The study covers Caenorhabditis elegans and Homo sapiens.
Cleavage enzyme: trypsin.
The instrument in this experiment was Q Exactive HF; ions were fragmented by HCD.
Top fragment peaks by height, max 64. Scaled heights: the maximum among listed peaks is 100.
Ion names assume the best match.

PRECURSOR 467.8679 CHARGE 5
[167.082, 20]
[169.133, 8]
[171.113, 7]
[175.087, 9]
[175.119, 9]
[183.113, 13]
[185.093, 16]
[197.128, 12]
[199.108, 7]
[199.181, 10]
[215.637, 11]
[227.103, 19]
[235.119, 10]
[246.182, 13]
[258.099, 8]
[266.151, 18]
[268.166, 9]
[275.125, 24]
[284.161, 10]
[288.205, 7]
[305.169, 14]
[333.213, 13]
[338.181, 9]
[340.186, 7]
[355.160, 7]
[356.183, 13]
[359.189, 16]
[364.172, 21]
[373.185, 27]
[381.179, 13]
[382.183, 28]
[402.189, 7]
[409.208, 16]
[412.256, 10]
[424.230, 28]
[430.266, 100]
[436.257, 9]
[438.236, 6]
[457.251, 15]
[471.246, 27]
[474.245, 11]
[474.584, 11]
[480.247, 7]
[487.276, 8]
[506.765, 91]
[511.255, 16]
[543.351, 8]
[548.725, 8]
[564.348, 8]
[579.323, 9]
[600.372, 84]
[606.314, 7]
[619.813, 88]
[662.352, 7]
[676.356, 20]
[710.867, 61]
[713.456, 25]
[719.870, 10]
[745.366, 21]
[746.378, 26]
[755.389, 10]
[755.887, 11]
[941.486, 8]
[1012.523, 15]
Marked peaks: 246.18 = y(2) +VK, 333.21 = y(3) +S, 430.27 = y(4) +P, 215.64 = y(4)++, 543.35 = y(5) +L, 600.37 = y(6) +G, 713.46 = y(7) +I, 275.13 = b(2) +HH, 511.26 = b(4) +VH, 745.37 = b(6) +PH, 373.19 = b(6)++, 941.49 = b(8) +PV, 471.25 = b(8)++, 1012.52 = b(9) +A, 506.77 = b(9)++, 338.18 = b(9)+++, 619.81 = b(11)++ +PE, 676.36 = b(12)++ +L, 719.87 = b(13)++ +S, 480.25 = b(13)+++, 755.39 = b(14)++ +A, 579.32 = b(16)+++ +LI, 412.26 = y(4)-H2O, 356.18 = b(3)-H2O, 710.87 = b(13)-H2O++, 746.38 = b(14)-H2O++, 167.08 = int. PS-H2O, 169.13 = int. PV-CO, 171.11 = int. VA, 185.09 = int. PS, 197.13 = int. PV, 199.11 = int. PE-CO, 227.10 = int. PE, 235.12 = int. HP, 266.15 = int. PSV-H2O, 268.17 = int. PVA, 284.16 = int. PSV, 340.19 = int. PEL, 755.89 = b(14)++ isotope
Best hit: HHVHPHPVAPELSALIGLPSVK
Estimated probability: 0.99
Other possibilities: none
Calculated mass: 2334.2961 Da
Precursor mass error: +3.0 ppm
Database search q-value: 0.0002